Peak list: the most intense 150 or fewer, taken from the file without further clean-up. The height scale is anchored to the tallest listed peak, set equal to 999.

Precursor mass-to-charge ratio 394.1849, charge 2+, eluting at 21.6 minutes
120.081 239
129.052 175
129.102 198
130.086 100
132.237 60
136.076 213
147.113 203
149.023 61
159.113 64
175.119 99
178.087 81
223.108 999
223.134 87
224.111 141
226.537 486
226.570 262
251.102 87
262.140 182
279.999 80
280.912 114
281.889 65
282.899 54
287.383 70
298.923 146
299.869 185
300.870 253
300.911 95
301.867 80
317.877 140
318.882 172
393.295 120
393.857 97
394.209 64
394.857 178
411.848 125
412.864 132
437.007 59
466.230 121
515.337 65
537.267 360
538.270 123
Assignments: [(147.11, "y1"), (262.14, "y2"), (466.23, "y4"), (537.27, "y5"), (251.10, "b2"), (129.10, "y1-H2O"), (130.09, "y1-NH3"), (223.11, "a2"), (120.08, "imm F"), (136.08, "imm Y"), (224.11, "a2 13C"), (538.27, "y5 13C")]
Match: SYAGFDK - 0.95
Modifications: none
Molecular formula: C36H50N8O12
Monoisotopic mass: 786.3548 Da
Precursor mass error: +0.5 ppm
Intensity explained: 45%
Bond coverage: 4 of 6
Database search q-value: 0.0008
Protein: Dienelactone hydrolase domain-containing protein (FOMPIDRAFT_1113931, S8EH26)

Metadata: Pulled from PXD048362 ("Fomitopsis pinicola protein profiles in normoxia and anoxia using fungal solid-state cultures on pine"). organism=Fomitopsis pinicola. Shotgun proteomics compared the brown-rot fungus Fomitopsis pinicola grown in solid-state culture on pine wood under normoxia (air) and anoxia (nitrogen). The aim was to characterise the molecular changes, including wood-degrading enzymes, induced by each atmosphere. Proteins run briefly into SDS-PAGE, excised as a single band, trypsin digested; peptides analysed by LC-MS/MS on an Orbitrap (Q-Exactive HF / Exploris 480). Digestion protease: trypsin. Instrument used: Orbitrap Exploris 480.